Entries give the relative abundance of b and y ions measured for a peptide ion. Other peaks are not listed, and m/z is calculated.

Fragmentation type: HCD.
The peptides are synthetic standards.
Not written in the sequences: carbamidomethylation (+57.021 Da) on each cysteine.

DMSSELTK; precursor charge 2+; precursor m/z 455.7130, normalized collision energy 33
147.113=0.242 y1
247.075=0.145 b2
248.160=0.363 y2
334.107=0.017 b3
361.245=0.185 y3
490.287=0.054 y4
577.319=0.205 y5
664.351=1.000 y6

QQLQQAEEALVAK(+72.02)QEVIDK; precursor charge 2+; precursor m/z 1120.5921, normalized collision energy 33
147.113=0.336 y1
257.124=1.000 b2
262.140=0.445 y2
370.208=0.675 b3
375.224=0.333 y3
474.292=0.339 y4
498.267=0.233 b4
603.335=0.446 y5
697.363=0.099 b6
731.393=0.334 y6
931.509=0.426 y7
1002.547=0.842 y8
1101.615=0.589 y9
1214.699=0.277 y10
1238.638=0.093 b11
1285.736=0.412 y11
1414.779=0.179 y12
1543.821=0.239 y13
1614.859=0.217 y14
1742.917=0.114 y15

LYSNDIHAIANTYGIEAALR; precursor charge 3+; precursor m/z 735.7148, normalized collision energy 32
175.119=0.449 y1
277.155=0.372 b2
288.203=0.065 y2
336.706=0.024 y6(2+)
359.240=0.153 y3
430.277=0.228 y4
457.722=0.046 b8(2+)
478.230=0.134 b4
497.272=0.073 y9(2+)
559.320=0.368 y5
593.257=0.057 b5
606.804=0.060 b11(2+)
657.328=0.076 b12(2+)
672.404=0.250 y6
706.341=0.090 b6
729.425=1.000 y7
750.402=0.056 y14(2+)
767.370=0.040 b14(2+)
843.400=0.163 b7
892.489=0.333 y8
914.437=0.179 b8
959.471=0.018 b18(2+)
964.995=0.260 y18(2+)
993.536=0.236 y9
1027.521=0.121 b9
1046.526=0.029 y19(2+)
1098.558=0.155 b10
1107.579=0.016 y10
1178.616=0.324 y11
1212.601=0.121 b11
1291.700=0.066 y12
1313.648=0.036 b12
1362.738=0.060 y13
1499.797=0.019 y14

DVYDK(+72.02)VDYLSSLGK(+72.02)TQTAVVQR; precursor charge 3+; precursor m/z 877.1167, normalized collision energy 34
175.119=1.000 y1
215.103=0.058 b2
303.178=0.134 y2
402.246=0.234 y3
493.193=0.046 b4
501.314=0.191 y4
572.352=0.153 y5
673.399=0.319 y6
693.309=0.203 b5
801.458=0.203 y7
902.505=0.402 y8
907.404=0.074 b7
1070.468=0.064 b8
1102.621=0.099 y9
1159.643=0.372 y10
1359.759=0.065 y12
1446.791=0.067 y13

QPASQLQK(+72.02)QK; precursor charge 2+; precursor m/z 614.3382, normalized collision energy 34
147.113=1.000 y1
226.119=0.812 b2
275.171=0.287 y2
297.156=0.187 b3
384.188=0.163 b4
475.287=0.896 y3
603.346=0.588 y4
716.430=0.771 y5
844.489=0.289 y6
931.521=0.329 y7
1002.558=0.533 y8

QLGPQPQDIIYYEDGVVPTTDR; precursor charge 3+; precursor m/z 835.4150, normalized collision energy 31
175.119=0.462 y1
242.150=0.172 b2
295.151=0.108 y5(2+)
299.171=0.007 b3
344.685=0.021 y6(2+)
391.194=0.040 y3
396.224=0.119 b4
480.243=0.024 y9(2+)
524.283=0.342 b5
589.294=1.000 y5
621.336=0.060 b6
688.362=0.319 y6
787.431=0.220 y7
844.452=0.325 y8
864.421=0.137 b8
959.479=0.151 y9
977.505=0.269 b9
1088.522=0.279 y10
1090.589=0.129 b10
1251.585=0.057 y11
1253.652=0.131 b11
1414.649=0.035 y12
1545.758=0.035 b13

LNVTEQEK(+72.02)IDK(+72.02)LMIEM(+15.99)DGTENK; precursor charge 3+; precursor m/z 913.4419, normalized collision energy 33
147.113=0.179 y1
228.134=1.000 b2
261.156=0.425 y2
327.203=0.161 b3
390.198=0.116 y3
428.250=0.208 b4
470.190=0.050 y8(2+)
491.246=0.178 y4
548.267=0.727 y5
557.293=0.144 b5
663.294=0.406 y6
685.352=0.157 b6
721.872=0.064 b11(2+)
810.330=0.458 y7
814.394=0.261 b7
939.372=0.708 y8
1014.510=0.427 b8
1052.456=0.598 y9
1127.594=0.382 b9
1183.497=0.692 y10
1242.621=0.340 b10
1296.581=0.227 y11
1296.606=0.227 b21(2+)
1442.737=0.129 b11
1611.724=0.068 y13

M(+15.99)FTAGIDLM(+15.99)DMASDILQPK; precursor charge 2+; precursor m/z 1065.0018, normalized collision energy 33
147.113=0.207 y1
244.166=1.000 y2
295.111=0.930 b2
372.224=0.174 y3
396.159=0.376 b3
467.196=0.062 b4
485.308=0.249 y4
524.217=0.170 b5
598.392=0.203 y5
637.301=0.095 b6
713.419=0.105 y6
752.328=0.034 b7
800.451=0.211 y7
871.488=0.169 y8
1002.529=0.226 y9
1117.556=0.223 y10
1264.591=0.175 y11
1377.675=0.111 y12
1492.702=0.310 y13
1662.808=0.112 y15
1733.845=0.069 y16

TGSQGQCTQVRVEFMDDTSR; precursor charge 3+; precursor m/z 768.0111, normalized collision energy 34
159.076=0.177 b2
175.119=0.067 y1
246.108=0.054 b3
262.151=0.010 y2
363.199=0.233 y3
374.167=0.024 b4
431.188=0.012 b5
478.226=0.153 y4
593.253=0.054 y5
628.290=0.137 y10(2+)
677.825=0.113 y11(2+)
724.293=0.060 y6
741.854=0.109 y12(2+)
792.378=0.216 y13(2+)
871.361=0.115 y7
872.393=0.417 y14(2+)
936.422=0.174 y15(2+)
964.933=1.000 y16(2+)
970.417=0.010 b17(2+)
1000.404=0.054 y8
1020.941=0.194 b18(2+)
1028.962=0.108 y17(2+)
1064.457=0.029 b19(2+)
1072.478=0.103 y18(2+)
1099.472=0.052 y9
1100.989=0.044 y19(2+)

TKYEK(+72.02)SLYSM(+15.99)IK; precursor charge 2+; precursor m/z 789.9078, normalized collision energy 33
147.113=1.000 y1
230.150=0.745 b2
260.197=0.554 y2
393.213=0.436 b3
407.232=0.093 y3
494.264=0.377 y4
522.256=0.113 b4
586.795=0.072 b9(2+)
657.328=0.294 y5
675.336=0.088 y10(2+)
722.372=0.141 b5
770.412=0.096 y6
809.404=0.062 b6
857.444=0.349 y7
922.488=0.109 b7
1057.560=0.359 y8
1085.551=0.082 b8
1186.602=0.268 y9
1319.619=0.068 b10
1349.666=0.443 y10

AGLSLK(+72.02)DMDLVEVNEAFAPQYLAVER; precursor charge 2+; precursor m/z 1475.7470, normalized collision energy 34
175.119=0.172 y1
242.150=0.040 b3
304.162=0.088 y2
329.182=0.124 b4
403.230=0.080 y3
442.266=0.091 b5
474.267=0.218 y4
587.351=0.109 y5
642.382=0.074 b6
750.414=0.093 y6
757.409=0.103 b7
878.473=0.029 y7
888.450=0.044 b8
975.526=1.000 y8
1003.477=0.127 b9
1046.563=0.434 y9
1116.561=0.064 b10
1193.631=0.295 y10
1215.629=0.032 b11
1264.668=0.295 y11
1344.672=0.019 b12
1393.711=0.144 y12
1443.740=0.018 b13
1507.754=0.390 y13
1606.822=0.231 y14
1735.865=0.276 y15
1834.933=0.127 y16
1948.017=0.045 y17

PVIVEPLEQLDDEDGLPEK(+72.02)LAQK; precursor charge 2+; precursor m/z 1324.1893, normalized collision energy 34
147.113=0.042 y1
197.128=1.000 b2
275.171=0.045 y2
310.213=0.830 b3
346.208=0.168 y3
409.281=0.209 b4
459.293=0.155 y4
538.324=0.197 b5
635.376=0.048 b6
659.409=0.130 y5
748.460=0.025 b7
788.451=0.020 y6
877.503=0.028 b8
885.504=0.793 y7
1005.562=0.025 b9
1055.609=0.167 y9
1170.636=0.067 y10
1299.679=0.061 y11
1414.706=0.061 y12
1529.733=0.103 y13
1642.817=0.052 y14
1899.918=0.025 y16

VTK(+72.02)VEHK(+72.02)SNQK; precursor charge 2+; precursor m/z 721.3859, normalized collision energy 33
147.113=0.295 y1
201.123=0.057 b2
389.214=0.155 y3
401.239=0.128 b3
476.246=0.735 y4
483.766=0.061 b7(2+)
527.282=0.188 b8(2+)
621.328=1.000 y9(2+)
629.350=0.134 b5
766.409=0.147 b6
966.525=0.907 b7
1053.557=0.315 b8
1241.648=0.099 y9
1295.659=0.148 b10